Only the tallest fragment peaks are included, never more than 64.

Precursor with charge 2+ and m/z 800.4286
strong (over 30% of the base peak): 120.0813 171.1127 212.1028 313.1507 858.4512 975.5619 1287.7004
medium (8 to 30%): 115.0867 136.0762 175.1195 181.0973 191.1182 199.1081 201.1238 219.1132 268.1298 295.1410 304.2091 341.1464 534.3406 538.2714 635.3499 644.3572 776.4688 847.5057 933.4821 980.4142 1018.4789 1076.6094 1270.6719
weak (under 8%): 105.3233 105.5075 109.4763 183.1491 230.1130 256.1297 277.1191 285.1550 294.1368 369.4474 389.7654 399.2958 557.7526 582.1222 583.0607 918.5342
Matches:
- GGPTPNTGAALEFVLR (0.99)
Modified residues: none
Molecular formula: C71H114N20O22
Precursor error: +0.6 ppm
Share of listed intensity explained: 68%
Source protein: Collagen alpha-3(VI) chain (COL6A3, P12111)
Location: 1102-1117
Species: Homo sapiens
Precursor neutral mass: 1598.843 Da
Peptide ends: one end was not made by the enzyme
Fragment annotation:
mz,ion
175.1195,y1
534.3406,y4
776.4688,y6
847.5057,y7
918.5342,y8
975.5619,y9
1076.6094,y10
1287.7004,y12
644.3572,y12²⁺
212.1028,b3
313.1507,b4
1270.6719,y12-NH3
635.3499,y12-H2O²⁺
295.1410,b4-H2O
285.1550,a4
171.1127,internal-PT-CO
181.0973,internal-PT-H2O
199.1081,internal-PT
230.1130,internal-TGA
256.1297,internal-GPT
277.1191,internal-EF
120.0813,F immonium

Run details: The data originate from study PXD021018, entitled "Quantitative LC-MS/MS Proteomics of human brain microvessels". Taxon: Homo sapiens. The sample: material: brain microvessels; extract: tryptic peptides (FASP). The enzyme used for digestion was trypsin. These are HCD spectra acquired on Q Exactive HF.